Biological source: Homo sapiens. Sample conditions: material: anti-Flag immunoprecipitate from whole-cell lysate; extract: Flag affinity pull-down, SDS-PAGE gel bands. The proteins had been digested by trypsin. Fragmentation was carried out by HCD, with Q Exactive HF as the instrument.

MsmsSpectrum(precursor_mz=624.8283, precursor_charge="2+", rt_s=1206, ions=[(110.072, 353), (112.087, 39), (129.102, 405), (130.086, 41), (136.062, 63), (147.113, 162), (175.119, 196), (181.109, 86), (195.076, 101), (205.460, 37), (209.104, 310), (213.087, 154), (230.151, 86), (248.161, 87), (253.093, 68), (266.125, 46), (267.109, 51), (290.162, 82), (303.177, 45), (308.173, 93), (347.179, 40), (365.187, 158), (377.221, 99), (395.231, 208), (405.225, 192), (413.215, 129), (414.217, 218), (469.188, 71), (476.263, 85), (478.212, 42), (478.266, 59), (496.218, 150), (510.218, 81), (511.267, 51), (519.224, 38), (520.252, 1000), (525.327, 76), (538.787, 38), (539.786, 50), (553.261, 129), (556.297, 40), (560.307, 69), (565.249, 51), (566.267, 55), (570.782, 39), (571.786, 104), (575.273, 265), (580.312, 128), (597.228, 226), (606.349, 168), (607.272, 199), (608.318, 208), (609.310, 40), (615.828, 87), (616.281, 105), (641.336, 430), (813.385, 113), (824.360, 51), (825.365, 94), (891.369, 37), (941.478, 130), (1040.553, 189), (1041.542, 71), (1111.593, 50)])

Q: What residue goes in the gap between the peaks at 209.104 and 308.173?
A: The residue matching the gap of 99.069 is valine (V), residue mass 99.068.

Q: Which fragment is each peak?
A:
* 110.072 = immonium H
* 112.087 = immonium R-NH3
* 175.119 = y1
* 181.109 = a2
* 209.104 = b2
* 290.162 = b3-H2O
* 308.173 = b3
* 476.263 = b5-NH3
* 556.297 = y11++
* 608.318 = b6
* 615.828 = precursor-H2O++
* 641.336 = y6
* 813.385 = y8
* 941.478 = y9
* 1040.553 = y10
* 1111.593 = y11

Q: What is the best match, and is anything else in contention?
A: HAVKGDPQSPGR
Confidence in the match: 99%

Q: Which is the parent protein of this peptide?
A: NHS-like protein 1 (NHSL1, Q5SYE7), residues 462 to 473.